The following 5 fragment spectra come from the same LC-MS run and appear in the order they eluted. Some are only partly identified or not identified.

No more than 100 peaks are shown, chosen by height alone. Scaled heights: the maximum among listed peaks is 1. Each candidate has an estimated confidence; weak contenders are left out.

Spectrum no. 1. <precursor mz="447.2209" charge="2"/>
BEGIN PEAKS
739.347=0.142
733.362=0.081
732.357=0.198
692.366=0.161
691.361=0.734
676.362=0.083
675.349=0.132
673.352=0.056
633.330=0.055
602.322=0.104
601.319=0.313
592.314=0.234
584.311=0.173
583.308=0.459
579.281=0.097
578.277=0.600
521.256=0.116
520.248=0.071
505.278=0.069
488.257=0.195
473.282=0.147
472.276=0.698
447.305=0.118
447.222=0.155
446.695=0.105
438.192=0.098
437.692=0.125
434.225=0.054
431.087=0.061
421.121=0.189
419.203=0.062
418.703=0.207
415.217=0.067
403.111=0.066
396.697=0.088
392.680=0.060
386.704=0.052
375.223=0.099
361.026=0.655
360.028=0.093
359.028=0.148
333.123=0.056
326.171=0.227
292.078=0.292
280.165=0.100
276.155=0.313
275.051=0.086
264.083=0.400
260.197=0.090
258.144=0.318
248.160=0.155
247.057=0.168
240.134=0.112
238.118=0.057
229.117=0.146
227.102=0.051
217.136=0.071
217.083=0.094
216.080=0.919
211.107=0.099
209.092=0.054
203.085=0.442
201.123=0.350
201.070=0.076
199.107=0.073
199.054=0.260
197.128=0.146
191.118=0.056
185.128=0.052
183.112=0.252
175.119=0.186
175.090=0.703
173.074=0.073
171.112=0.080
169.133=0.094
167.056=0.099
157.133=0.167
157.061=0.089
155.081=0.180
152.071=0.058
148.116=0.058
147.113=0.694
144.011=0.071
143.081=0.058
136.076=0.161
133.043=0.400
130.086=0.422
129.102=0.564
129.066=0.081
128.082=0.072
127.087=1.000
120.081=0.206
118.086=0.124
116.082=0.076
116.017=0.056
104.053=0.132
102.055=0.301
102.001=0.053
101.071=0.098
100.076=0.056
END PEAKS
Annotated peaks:
| m/z | ion |
|---|---|
| 147.113 | y1 +K |
| 248.160 | y2 +T |
| 434.225 | y4 +GE |
| 521.256 | y5 +S |
| 578.277 | y6 +G |
| 691.361 | y7 +L |
| 203.085 | b2 +AM |
| 129.102 | y1-H2O |
| 130.086 | y1-NH3 |
| 673.352 | y7-H2O |
| 175.090 | a2 |
| 447.222 | precursor²⁺ |
| 240.134 | internal-LGS-H2O |
| 258.144 | internal-LGS |
| 102.055 | imm E |
| 104.053 | imm M |
| 148.116 | y1+i |
| 579.281 | y6+i |
| 692.366 | y7+i |
Putative IDs:
- AMLGSGETK (confidence 90%)
Share of listed intensity explained: 30% | Precursor neutral mass: 892.427 Da
Apparently also in the isolation window: C[Carbamidomethyl]MEPVEK, 2+, precursor 446.70. Ions: y2 276.155, b2 292.078, y3 375.223, b3 421.121, y4 472.276, y5 601.319, y6 732.357

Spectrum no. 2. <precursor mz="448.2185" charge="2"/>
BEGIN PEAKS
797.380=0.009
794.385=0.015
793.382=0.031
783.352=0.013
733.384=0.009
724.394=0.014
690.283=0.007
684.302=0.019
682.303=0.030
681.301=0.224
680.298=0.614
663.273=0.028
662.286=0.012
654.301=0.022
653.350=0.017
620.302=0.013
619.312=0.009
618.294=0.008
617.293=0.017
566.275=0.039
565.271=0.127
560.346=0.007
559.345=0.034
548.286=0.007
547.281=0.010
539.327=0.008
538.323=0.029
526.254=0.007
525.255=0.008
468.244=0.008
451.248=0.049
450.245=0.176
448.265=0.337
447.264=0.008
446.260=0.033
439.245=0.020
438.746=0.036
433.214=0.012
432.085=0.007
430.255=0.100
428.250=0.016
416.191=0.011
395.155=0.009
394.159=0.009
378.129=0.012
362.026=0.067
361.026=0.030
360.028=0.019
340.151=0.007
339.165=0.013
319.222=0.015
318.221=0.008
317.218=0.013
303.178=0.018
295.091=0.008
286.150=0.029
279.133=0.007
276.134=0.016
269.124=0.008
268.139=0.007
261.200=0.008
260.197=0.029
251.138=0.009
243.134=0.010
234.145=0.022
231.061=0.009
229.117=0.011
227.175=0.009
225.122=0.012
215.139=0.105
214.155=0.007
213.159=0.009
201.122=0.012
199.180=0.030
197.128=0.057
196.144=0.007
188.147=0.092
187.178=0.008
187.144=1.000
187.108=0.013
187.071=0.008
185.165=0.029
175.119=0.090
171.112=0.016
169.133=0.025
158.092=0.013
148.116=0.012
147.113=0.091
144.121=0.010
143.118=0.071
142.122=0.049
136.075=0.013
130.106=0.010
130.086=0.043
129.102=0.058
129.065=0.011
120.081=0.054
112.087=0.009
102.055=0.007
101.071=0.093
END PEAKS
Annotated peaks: no assignments
Putative IDs: unknown
Precursor neutral mass: 894.422 Da

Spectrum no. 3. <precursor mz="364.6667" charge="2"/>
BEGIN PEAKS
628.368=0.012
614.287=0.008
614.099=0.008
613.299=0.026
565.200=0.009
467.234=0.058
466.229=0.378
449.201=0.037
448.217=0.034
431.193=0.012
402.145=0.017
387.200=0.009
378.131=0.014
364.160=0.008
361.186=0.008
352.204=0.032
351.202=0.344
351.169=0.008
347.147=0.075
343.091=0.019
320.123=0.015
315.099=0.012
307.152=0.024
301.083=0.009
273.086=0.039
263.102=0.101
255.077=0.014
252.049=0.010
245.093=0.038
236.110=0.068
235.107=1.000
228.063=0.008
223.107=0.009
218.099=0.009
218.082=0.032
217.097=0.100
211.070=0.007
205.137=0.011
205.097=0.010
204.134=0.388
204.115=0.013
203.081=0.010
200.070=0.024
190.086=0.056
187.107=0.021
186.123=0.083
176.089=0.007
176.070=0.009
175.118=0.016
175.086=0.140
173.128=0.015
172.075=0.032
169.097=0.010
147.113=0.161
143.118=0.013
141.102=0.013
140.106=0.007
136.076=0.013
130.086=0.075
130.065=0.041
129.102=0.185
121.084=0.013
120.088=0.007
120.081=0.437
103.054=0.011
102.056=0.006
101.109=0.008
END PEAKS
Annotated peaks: no assignments
Putative IDs: no peptide assigned
Precursor neutral mass: 727.319 Da

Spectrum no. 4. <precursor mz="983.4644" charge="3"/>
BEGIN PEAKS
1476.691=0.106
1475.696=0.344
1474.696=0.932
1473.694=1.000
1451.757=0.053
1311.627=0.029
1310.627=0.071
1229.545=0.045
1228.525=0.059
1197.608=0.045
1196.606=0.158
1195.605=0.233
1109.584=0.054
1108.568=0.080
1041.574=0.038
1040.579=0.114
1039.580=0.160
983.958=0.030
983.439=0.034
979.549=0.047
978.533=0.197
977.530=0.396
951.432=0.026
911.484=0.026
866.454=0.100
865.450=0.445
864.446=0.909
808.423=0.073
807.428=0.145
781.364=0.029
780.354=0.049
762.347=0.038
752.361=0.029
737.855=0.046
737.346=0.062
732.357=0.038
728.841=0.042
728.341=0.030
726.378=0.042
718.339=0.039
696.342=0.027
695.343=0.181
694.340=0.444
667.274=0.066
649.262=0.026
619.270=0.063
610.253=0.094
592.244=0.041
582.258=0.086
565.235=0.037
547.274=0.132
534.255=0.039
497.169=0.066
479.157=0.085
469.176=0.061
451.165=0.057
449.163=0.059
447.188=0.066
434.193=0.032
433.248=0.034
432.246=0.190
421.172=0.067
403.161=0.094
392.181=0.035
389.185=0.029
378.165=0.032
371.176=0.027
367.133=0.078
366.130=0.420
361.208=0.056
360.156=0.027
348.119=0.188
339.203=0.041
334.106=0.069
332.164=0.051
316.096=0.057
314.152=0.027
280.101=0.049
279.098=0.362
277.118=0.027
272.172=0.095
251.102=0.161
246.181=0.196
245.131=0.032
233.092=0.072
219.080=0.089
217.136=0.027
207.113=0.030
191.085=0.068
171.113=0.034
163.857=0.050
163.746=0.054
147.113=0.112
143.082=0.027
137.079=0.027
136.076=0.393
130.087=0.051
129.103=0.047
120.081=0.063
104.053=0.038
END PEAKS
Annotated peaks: no assignments
Putative IDs: unassigned
Precursor neutral mass: 2947.371 Da

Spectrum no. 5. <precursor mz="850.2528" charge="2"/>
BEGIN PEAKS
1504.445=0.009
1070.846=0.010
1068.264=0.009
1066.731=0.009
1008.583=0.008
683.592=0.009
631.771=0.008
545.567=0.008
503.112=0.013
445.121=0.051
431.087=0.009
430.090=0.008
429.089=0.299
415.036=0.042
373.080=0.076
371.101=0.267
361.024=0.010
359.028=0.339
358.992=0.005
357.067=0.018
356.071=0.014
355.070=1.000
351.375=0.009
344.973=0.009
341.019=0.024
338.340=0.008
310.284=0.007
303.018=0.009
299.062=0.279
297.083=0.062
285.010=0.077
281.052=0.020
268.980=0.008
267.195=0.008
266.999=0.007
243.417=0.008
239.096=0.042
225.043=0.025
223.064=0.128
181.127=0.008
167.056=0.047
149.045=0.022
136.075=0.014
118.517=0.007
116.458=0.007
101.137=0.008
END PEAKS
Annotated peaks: no assignments
Putative IDs: unknown
Precursor neutral mass: 1698.491 Da

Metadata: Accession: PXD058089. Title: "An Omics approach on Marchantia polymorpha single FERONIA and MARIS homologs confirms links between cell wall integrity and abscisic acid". The biological source of the sample is Marchantia polymorpha. Sample details: run type: fraction series; material: thallus with rhizoids; pooled conditions: Tak-1, Tak-2, Mpfer-1, Mpmri-1; extract: strong cation exchange fractionation; fraction: SCX fraction 5. Proteolytic enzyme: trypsin. Run on Q Exactive Plus, fragmented with HCD.